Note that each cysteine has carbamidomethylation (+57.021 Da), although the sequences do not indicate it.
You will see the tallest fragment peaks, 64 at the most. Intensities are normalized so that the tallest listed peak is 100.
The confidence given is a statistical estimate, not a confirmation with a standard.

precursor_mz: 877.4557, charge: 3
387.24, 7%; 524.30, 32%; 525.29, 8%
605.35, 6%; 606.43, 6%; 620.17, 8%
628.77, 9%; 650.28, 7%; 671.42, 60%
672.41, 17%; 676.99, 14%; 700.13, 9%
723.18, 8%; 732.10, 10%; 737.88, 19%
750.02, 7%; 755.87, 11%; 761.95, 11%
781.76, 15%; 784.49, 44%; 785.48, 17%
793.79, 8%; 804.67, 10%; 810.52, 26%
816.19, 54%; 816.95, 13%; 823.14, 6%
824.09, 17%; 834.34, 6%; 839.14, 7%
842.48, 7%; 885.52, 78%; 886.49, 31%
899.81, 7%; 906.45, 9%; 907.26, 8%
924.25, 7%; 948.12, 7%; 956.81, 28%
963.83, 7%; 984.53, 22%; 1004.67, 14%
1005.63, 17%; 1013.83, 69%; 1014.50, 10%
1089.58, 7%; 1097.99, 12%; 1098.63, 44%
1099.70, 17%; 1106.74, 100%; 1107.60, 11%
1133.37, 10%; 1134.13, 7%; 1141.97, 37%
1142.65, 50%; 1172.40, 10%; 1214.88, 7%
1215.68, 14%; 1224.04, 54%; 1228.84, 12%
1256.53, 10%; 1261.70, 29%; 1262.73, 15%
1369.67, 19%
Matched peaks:
* 387.24 = y3+ +VIR
* 524.30 = y4+ +H
* 671.42 = y5+ +F
* 784.49 = y6+ +L
* 885.52 = y7+ +T
* 984.53 = y8+ +V
* 1098.63 = y9+ +N
* 1261.70 = y10+ +Y
* 899.81 = y15++
* 956.81 = y16++ +N
* 1013.83 = y17++ +N
* 1106.74 = y18++ +W
* 1141.97 = y19++ +A
* 761.95 = y19+++
* 1224.04 = y20++ +Y
* 816.19 = y20+++
* 605.35 = b5+
* 1256.53 = b11+
* 628.77 = b11++
* 1369.67 = b12+ +L
* 824.09 = b14++ +YN
* 1172.40 = b20++
* 781.76 = b20+++
* 1228.84 = b21++ +I
* 1004.67 = y17-H2O++
* 525.29 = y4+ M+1
* 672.41 = y5+ M+1
* 785.48 = y6+ M+1
* 886.49 = y7+ M+1
* 1099.70 = y9+ M+1
* 1262.73 = y10+ M+1
Suggested sequence: ALYAWNNGHQTLYNVTLFHVIR
Reliability: 99%
Calculated monoisotopic mass: 2629.3554 Da | Precursor mass error: -3.8 ppm | Explained intensity: 71% | Bond coverage: 17 of 21 | Measured neutral mass: 2629.345 Da | Order not shown by the fragments: A1-L2, G8-T11

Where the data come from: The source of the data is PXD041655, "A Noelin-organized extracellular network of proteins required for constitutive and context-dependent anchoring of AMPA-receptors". Species in the dataset: Mus musculus and Rattus norvegicus. Sample details: method: Orbitrap Elite, nanoLC-MS/MS, CID top-10, positive; genotype: wild type; treatment: affinity purification with anti-His-tag antibody. The sample was digested using trypsin. Dissociation method: CID. Fragments were measured at unit resolution, so match them within 0.5 m/z.